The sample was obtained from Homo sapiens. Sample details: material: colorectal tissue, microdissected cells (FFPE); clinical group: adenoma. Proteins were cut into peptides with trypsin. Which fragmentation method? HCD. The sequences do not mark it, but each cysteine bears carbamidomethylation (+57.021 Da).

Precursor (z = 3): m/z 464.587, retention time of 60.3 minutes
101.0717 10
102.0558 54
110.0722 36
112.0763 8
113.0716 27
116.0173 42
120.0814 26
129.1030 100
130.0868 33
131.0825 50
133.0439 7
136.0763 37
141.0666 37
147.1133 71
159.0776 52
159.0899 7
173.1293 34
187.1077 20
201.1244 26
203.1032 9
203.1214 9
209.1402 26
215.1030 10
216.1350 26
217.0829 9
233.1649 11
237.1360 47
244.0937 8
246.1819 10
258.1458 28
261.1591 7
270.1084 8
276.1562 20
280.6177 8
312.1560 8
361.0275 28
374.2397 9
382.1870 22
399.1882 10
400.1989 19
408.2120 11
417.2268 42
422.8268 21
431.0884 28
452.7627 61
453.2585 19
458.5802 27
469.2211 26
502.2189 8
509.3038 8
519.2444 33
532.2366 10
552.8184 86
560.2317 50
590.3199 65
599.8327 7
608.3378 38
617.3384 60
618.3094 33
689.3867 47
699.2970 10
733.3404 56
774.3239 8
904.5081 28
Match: GTESISKVSEQVK
Reliability: 99%
Alternative assignments: none
Modified residues: none; Calculated monoisotopic mass: 1390.7304 Da; Protein: Peptidyl-prolyl cis-trans isomerase FKBP3 (FKBP3, Q00688); Residues: 74-86; Taxon: Homo sapiens; Order not shown by the fragments: G1-T2, S6-K7, S9-E10
Annotation: 101.0717 [Imm-Q], 102.0558 [Imm-E], 129.1030 [y1-H2O], 130.0868 [y1-NH3], 131.0825 [a2], 141.0666 [b2-H2O], 147.1133 [y1], 159.0776 [b2], 246.1819 [y2], 270.1084 [b3-H2O], 374.2397 [y3], 452.7627 [y8 2+], 458.5802 [parent-H2O 3+], 509.3038 [y9 2+], 552.8184 [y10 2+], 590.3199 [y5], 608.3378 [y11-H2O 2+], 617.3384 [y11 2+], 689.3867 [y6], 904.5081 [y8]